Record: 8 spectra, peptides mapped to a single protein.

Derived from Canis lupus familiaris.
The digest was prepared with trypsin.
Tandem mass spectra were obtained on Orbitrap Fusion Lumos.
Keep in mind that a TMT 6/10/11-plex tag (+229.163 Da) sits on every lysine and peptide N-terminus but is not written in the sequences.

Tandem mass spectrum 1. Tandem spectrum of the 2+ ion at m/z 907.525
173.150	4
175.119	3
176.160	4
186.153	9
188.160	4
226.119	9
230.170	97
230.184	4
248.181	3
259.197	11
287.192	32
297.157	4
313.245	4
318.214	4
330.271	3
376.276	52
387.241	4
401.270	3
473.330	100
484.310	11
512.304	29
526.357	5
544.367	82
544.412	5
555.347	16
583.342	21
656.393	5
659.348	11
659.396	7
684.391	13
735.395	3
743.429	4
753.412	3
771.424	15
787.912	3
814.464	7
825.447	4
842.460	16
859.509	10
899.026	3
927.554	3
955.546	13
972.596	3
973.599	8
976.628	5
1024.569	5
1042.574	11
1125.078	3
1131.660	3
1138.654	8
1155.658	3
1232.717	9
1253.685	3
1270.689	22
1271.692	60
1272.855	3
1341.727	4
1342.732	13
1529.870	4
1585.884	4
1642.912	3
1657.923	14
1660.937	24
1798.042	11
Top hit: GPQATSALSLDAPK [confident, 99%]
Peak annotations:
173.150	4	n/a
175.119	3	n/a
176.160	4	n/a
186.153	9	n/a
188.160	4	n/a
226.119	9	PQ internal
230.170	97	tag ion
230.184	4	n/a
248.181	3	n/a
259.197	11	a1
287.192	32	b1
297.157	4	PQA internal
313.245	4	n/a
318.214	4	n/a
330.271	3	n/a
376.276	52	y1
387.241	4	n/a
401.270	3	n/a
473.330	100	y2
484.310	11	a3
512.304	29	b3
526.357	5	y3-H2O
544.367	82	y3
544.412	5	n/a
555.347	16	a4
583.342	21	b4
656.393	5	a5
659.348	11	n/a
659.396	7	y4
684.391	13	b5
735.395	3	n/a
743.429	4	a6
753.412	3	b6-H2O
771.424	15	b6
787.912	3	n/a
814.464	7	a7
825.447	4	n/a
842.460	16	b7
859.509	10	y6
899.026	3	n/a
927.554	3	a8
955.546	13	b8
972.596	3	y7
973.599	8	n/a
976.628	5	n/a
1024.569	5	b9-H2O
1042.574	11	b9
1125.078	3	n/a
1131.660	3	n/a
1138.654	8	n/a
1155.658	3	b10
1232.717	9	n/a
1253.685	3	n/a
1270.689	22	b11
1271.692	60	n/a
1272.855	3	n/a
1341.727	4	b12
1342.732	13	n/a
1529.870	4	n/a
1585.884	4	n/a
1642.912	3	n/a
1657.923	14	n/a
1660.937	24	n/a
1798.042	11	n/a

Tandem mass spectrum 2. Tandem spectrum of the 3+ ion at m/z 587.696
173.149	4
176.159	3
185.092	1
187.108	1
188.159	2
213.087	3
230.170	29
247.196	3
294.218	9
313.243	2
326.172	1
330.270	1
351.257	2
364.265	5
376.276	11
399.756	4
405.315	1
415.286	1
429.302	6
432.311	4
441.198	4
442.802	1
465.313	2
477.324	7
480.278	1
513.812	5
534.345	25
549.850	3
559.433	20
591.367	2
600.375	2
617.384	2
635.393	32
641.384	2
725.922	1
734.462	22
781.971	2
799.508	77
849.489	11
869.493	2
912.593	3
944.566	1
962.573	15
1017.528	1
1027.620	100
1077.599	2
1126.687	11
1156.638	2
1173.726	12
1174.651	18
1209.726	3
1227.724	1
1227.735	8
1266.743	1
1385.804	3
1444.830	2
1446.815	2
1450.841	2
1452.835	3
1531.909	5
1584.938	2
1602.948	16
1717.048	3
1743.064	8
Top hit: KPDIDVTGTK [confident, 99%]
Peak annotations:
173.149	4	n/a
176.159	3	n/a
185.092	1	PD-CO internal
187.108	1	n/a
188.159	2	n/a
213.087	3	PD internal
230.170	29	tag ion
247.196	3	n/a
294.218	9	b1++
313.243	2	n/a
326.172	1	PDI internal
330.270	1	n/a
351.257	2	n/a
364.265	5	n/a
376.276	11	y1
399.756	4	n/a
405.315	1	n/a
415.286	1	n/a
429.302	6	n/a
432.311	4	n/a
441.198	4	PDID internal
442.802	1	n/a
465.313	2	n/a
477.324	7	y2
480.278	1	n/a
513.812	5	n/a
534.345	25	y3
549.850	3	n/a
559.433	20	a1
591.367	2	n/a
600.375	2	n/a
617.384	2	y4-H2O
635.393	32	y4
641.384	2	n/a
725.922	1	n/a
734.462	22	y5
781.971	2	n/a
799.508	77	b3
849.489	11	y6
869.493	2	n/a
912.593	3	b4
944.566	1	y7-H2O
962.573	15	y7
1017.528	1	n/a
1027.620	100	b5
1077.599	2	y8
1126.687	11	b6
1156.638	2	y9-H2O
1173.726	12	n/a
1174.651	18	y9
1209.726	3	b7-H2O
1227.724	1	n/a
1227.735	8	b7
1266.743	1	b8-H2O
1385.804	3	b9
1444.830	2	n/a
1446.815	2	n/a
1450.841	2	n/a
1452.835	3	n/a
1531.909	5	n/a
1584.938	2	n/a
1602.948	16	n/a
1717.048	3	n/a
1743.064	8	n/a

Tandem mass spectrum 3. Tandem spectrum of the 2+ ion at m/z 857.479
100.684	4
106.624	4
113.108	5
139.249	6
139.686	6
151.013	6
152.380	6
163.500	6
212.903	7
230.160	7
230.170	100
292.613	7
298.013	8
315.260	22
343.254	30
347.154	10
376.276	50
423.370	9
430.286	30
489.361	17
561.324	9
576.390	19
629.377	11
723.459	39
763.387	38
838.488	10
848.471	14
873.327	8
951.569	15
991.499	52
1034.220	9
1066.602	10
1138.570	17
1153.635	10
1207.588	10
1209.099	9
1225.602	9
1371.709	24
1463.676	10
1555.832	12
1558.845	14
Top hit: ISMSDLDFSLK [confident, 99%]
Peak annotations:
100.684	4	n/a
106.624	4	n/a
113.108	5	n/a
139.249	6	n/a
139.686	6	n/a
151.013	6	n/a
152.380	6	n/a
163.500	6	n/a
212.903	7	n/a
230.160	7	n/a
230.170	100	tag ion
292.613	7	n/a
298.013	8	n/a
315.260	22	a1
343.254	30	b1
347.154	10	n/a
376.276	50	y1
423.370	9	n/a
430.286	30	b2
489.361	17	y2
561.324	9	b3
576.390	19	y3
629.377	11	n/a
723.459	39	y4
763.387	38	b5
838.488	10	y5
848.471	14	parent-H2O++
873.327	8	n/a
951.569	15	y6
991.499	52	b7
1034.220	9	n/a
1066.602	10	y7
1138.570	17	b8
1153.635	10	y8
1207.588	10	b9-H2O
1209.099	9	n/a
1225.602	9	b9
1371.709	24	y10
1463.676	10	n/a
1555.832	12	n/a
1558.845	14	n/a

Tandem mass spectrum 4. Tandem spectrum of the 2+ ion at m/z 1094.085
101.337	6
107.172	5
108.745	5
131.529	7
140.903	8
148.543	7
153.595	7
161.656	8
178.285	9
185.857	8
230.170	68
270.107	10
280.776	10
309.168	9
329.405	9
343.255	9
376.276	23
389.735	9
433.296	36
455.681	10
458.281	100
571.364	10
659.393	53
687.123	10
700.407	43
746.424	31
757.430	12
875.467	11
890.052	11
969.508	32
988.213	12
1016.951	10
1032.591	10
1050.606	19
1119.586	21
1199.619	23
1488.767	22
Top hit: LDIEGPDVMIESPEGK [confident, 99%]
Peak annotations:
101.337	6	n/a
107.172	5	n/a
108.745	5	n/a
131.529	7	n/a
140.903	8	n/a
148.543	7	n/a
153.595	7	n/a
161.656	8	n/a
178.285	9	n/a
185.857	8	n/a
230.170	68	tag ion
270.107	10	GPD internal
280.776	10	n/a
309.168	9	n/a
329.405	9	n/a
343.255	9	b1
376.276	23	y1
389.735	9	n/a
433.296	36	y2
455.681	10	n/a
458.281	100	b2
571.364	10	b3
659.393	53	y4
687.123	10	n/a
700.407	43	b4
746.424	31	y5
757.430	12	b5
875.467	11	y6
890.052	11	n/a
969.508	32	b7
988.213	12	n/a
1016.951	10	n/a
1032.591	10	n/a
1050.606	19	n/a
1119.586	21	y8
1199.619	23	b9
1488.767	22	n/a

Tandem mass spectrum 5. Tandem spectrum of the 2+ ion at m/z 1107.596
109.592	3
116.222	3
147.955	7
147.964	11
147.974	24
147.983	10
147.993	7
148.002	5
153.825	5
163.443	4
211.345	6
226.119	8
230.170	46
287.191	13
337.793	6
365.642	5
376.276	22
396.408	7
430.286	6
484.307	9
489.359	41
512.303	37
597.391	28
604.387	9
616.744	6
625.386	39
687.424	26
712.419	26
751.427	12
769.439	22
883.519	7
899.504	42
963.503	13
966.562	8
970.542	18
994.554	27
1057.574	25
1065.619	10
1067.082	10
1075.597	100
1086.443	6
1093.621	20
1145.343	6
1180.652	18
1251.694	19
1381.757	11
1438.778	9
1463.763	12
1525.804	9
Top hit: GPQISGPQVSAPDM[Oxidation]DLK [confident, 99%]
Peak annotations:
109.592	3	n/a
116.222	3	n/a
147.955	7	n/a
147.964	11	n/a
147.974	24	n/a
147.983	10	n/a
147.993	7	n/a
148.002	5	n/a
153.825	5	n/a
163.443	4	n/a
211.345	6	n/a
226.119	8	PQ internal
230.170	46	tag ion
287.191	13	b1
337.793	6	n/a
365.642	5	n/a
376.276	22	y1
396.408	7	n/a
430.286	6	n/a
484.307	9	a3
489.359	41	y2
512.303	37	b3
597.391	28	a4
604.387	9	y3
616.744	6	n/a
625.386	39	b4
687.424	26	y4-CH4SO
712.419	26	b5
751.427	12	y4
769.439	22	b6
883.519	7	n/a
899.504	42	y6-CH4SO
963.503	13	y6
966.562	8	a8
970.542	18	y7-CH4SO
994.554	27	b8
1057.574	25	y8-CH4SO
1065.619	10	a9
1067.082	10	n/a
1075.597	100	parent-CH4SO++
1086.443	6	n/a
1093.621	20	b9
1145.343	6	n/a
1180.652	18	b10
1251.694	19	b11
1381.757	11	y11-CH4SO
1438.778	9	y12-CH4SO
1463.763	12	b13
1525.804	9	y13-CH4SO

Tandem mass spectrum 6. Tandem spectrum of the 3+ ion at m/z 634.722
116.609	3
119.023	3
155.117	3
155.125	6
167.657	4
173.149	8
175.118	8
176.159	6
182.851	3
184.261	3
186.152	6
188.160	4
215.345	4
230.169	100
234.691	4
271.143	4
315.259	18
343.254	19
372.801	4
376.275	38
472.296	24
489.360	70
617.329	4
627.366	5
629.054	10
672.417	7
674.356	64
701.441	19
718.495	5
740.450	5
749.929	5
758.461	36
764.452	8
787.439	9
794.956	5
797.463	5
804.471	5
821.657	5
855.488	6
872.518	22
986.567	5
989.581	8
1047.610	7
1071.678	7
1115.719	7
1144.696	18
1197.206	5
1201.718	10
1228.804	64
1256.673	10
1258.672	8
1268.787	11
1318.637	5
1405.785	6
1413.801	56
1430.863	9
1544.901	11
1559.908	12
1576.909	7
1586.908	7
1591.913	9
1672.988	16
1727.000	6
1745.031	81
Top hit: LESDLKGPDLK [confident, 99%]
Peak annotations:
116.609	3	n/a
119.023	3	n/a
155.117	3	n/a
155.125	6	n/a
167.657	4	n/a
173.149	8	n/a
175.118	8	n/a
176.159	6	n/a
182.851	3	n/a
184.261	3	n/a
186.152	6	n/a
188.160	4	n/a
215.345	4	n/a
230.169	100	tag ion
234.691	4	n/a
271.143	4	n/a
315.259	18	a1
343.254	19	b1
372.801	4	n/a
376.275	38	y1
472.296	24	b2
489.360	70	y2
617.329	4	n/a
627.366	5	KGPD internal
629.054	10	n/a
672.417	7	y8++
674.356	64	b4
701.441	19	y4
718.495	5	n/a
740.450	5	y5-H2O
749.929	5	n/a
758.461	36	y5
764.452	8	n/a
787.439	9	b5
794.956	5	n/a
797.463	5	n/a
804.471	5	n/a
821.657	5	n/a
855.488	6	n/a
872.518	22	n/a
986.567	5	n/a
989.581	8	n/a
1047.610	7	n/a
1071.678	7	n/a
1115.719	7	y6
1144.696	18	b6
1197.206	5	n/a
1201.718	10	b7
1228.804	64	y7
1256.673	10	n/a
1258.672	8	n/a
1268.787	11	n/a
1318.637	5	n/a
1405.785	6	n/a
1413.801	56	b9
1430.863	9	y9
1544.901	11	n/a
1559.908	12	y10
1576.909	7	n/a
1586.908	7	n/a
1591.913	9	n/a
1672.988	16	n/a
1727.000	6	n/a
1745.031	81	n/a

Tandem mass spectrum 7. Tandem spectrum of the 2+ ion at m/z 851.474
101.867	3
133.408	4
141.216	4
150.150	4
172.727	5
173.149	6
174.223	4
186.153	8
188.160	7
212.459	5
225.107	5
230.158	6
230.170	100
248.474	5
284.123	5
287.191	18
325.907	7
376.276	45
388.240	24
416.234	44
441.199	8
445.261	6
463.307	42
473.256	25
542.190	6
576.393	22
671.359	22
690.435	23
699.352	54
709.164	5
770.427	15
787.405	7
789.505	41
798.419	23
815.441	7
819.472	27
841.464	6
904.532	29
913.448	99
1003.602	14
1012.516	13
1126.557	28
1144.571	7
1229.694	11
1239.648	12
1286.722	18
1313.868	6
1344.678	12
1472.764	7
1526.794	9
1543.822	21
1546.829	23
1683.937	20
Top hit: GEGPEVDVNLSK [confident, 99%]
Peak annotations:
101.867	3	n/a
133.408	4	n/a
141.216	4	n/a
150.150	4	n/a
172.727	5	n/a
173.149	6	n/a
174.223	4	n/a
186.153	8	n/a
188.160	7	n/a
212.459	5	n/a
225.107	5	n/a
230.158	6	n/a
230.170	100	tag ion
248.474	5	n/a
284.123	5	EGP internal
287.191	18	b1
325.907	7	n/a
376.276	45	y1
388.240	24	a2
416.234	44	b2
441.199	8	PEVD internal
445.261	6	a3
463.307	42	y2
473.256	25	b3
542.190	6	n/a
576.393	22	y3
671.359	22	a5
690.435	23	y4
699.352	54	b5
709.164	5	n/a
770.427	15	a6
787.405	7	n/a
789.505	41	y5
798.419	23	b6
815.441	7	n/a
819.472	27	n/a
841.464	6	n/a
904.532	29	y6
913.448	99	b7
1003.602	14	y7
1012.516	13	b8
1126.557	28	b9
1144.571	7	n/a
1229.694	11	y9
1239.648	12	b10
1286.722	18	y10
1313.868	6	n/a
1344.678	12	n/a
1472.764	7	n/a
1526.794	9	n/a
1543.822	21	n/a
1546.829	23	n/a
1683.937	20	n/a

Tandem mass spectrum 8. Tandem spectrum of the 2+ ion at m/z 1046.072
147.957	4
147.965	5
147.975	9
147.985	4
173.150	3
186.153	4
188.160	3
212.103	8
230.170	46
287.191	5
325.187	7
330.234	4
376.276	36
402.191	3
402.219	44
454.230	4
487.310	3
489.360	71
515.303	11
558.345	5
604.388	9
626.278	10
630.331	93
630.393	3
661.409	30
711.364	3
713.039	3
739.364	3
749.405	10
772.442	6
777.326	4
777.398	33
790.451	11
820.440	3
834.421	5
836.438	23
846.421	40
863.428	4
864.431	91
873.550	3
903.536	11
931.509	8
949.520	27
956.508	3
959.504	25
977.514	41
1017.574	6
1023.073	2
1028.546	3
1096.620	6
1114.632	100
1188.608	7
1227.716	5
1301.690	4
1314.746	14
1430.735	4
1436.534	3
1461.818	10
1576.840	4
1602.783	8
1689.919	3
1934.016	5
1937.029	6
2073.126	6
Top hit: GDLDFSIPNLEGDLK [confident, 99%]
Peak annotations:
147.957	4	n/a
147.965	5	n/a
147.975	9	n/a
147.985	4	n/a
173.150	3	n/a
186.153	4	n/a
188.160	3	n/a
212.103	8	PN internal
230.170	46	tag ion
287.191	5	b1
325.187	7	IPN internal
330.234	4	n/a
376.276	36	y1
402.191	3	n/a
402.219	44	b2
454.230	4	PNLE internal
487.310	3	a3
489.360	71	y2
515.303	11	b3
558.345	5	n/a
604.388	9	y3
626.278	10	PNLEGD internal
630.331	93	b4
630.393	3	n/a
661.409	30	y4
711.364	3	n/a
713.039	3	n/a
739.364	3	n/a
749.405	10	a5
772.442	6	y5-H2O
777.326	4	n/a
777.398	33	b5
790.451	11	y5
820.440	3	n/a
834.421	5	n/a
836.438	23	a6
846.421	40	b6-H2O
863.428	4	n/a
864.431	91	b6
873.550	3	n/a
903.536	11	y6
931.509	8	n/a
949.520	27	a7
956.508	3	n/a
959.504	25	b7-H2O
977.514	41	b7
1017.574	6	y7
1023.073	2	n/a
1028.546	3	n/a
1096.620	6	y8-H2O
1114.632	100	y8
1188.608	7	b9
1227.716	5	y9
1301.690	4	b10
1314.746	14	y10
1430.735	4	b11
1436.534	3	n/a
1461.818	10	y11
1576.840	4	y12
1602.783	8	b13
1689.919	3	y13
1934.016	5	n/a
1937.029	6	n/a
2073.126	6	n/a

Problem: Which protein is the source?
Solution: AHNAK nucleoprotein (AHNAK, A0A8C0MJ24).